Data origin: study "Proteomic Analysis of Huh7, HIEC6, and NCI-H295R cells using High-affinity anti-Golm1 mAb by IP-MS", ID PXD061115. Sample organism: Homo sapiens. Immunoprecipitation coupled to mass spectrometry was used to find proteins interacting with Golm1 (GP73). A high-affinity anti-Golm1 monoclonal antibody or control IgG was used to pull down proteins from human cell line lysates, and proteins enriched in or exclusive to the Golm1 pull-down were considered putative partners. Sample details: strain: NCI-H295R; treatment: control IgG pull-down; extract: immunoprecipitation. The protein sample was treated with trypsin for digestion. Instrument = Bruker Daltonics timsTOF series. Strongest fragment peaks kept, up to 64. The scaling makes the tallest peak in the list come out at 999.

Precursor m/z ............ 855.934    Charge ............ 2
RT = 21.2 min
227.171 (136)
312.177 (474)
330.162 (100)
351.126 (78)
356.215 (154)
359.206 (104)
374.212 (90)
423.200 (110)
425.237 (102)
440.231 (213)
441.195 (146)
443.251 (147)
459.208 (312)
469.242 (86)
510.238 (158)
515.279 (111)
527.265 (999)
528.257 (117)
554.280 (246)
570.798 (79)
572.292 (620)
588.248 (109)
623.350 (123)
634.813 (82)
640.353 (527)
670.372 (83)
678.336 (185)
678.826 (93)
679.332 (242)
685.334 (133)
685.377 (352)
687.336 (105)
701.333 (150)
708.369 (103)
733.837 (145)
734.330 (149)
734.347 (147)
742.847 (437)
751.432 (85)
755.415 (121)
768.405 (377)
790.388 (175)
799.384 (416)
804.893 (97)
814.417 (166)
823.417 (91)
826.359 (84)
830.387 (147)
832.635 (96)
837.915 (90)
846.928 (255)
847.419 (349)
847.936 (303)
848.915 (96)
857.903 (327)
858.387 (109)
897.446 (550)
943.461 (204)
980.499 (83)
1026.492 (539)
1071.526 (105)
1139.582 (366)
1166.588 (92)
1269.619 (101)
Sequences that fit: {"ILESELEEQLSQHR": "confident, 99%"}
Formula: C72H119N21O27
Cleavages seen: 12 of 13
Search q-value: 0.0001
Order not shown by the fragments: H13-R14
Annotated peaks:
y2: 312.177
y3: 440.231
y4: 527.265
y5: 640.353
y6: 768.405
y7: 897.446
y8: 1026.492
y9: 1139.582
y10^2: 634.813
y11^2: 678.336
y12^2: 742.847
y13^2: 799.384
b2: 227.171
b3: 356.215
b4: 443.251
b5: 572.292
b6: 685.377
b7: 814.417
b8: 943.461
b9: 1071.526
y4-NH3: 510.238
y12-H2O^2: 733.837
y12-NH3^2: 734.347
y13-H2O^2: 790.388
b4-H2O: 425.237
b5-H2O: 554.280
b10-H2O: 1166.588
prec-H2O^2: 846.928
prec-NH3^2: 847.419
int. LESE: 459.208